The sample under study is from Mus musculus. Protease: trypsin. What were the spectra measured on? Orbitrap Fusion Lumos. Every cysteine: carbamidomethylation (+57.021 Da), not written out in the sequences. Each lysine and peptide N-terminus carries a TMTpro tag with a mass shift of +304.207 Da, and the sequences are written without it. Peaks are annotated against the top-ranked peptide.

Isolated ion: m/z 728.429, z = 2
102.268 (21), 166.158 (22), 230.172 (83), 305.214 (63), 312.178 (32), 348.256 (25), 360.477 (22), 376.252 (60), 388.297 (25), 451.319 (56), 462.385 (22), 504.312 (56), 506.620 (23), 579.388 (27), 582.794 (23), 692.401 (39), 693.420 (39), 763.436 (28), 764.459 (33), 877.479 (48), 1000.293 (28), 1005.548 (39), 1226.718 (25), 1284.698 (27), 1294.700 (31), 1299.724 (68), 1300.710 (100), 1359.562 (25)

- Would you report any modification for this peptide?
  No reportable modification.

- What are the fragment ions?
  451.319 y1 | 579.388 y2 | 693.420 y3 | 764.459 y4 | 376.252 b1 | 504.312 b2 | 692.401 b4 | 763.436 b5 | 877.479 b6 | 1005.548 b7 | 348.256 a1 | 305.214 tag ion

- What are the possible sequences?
  AQTSANQK (confidence 99%)

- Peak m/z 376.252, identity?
  m/z 376.252 is b1: the first residue (A), charge 1+.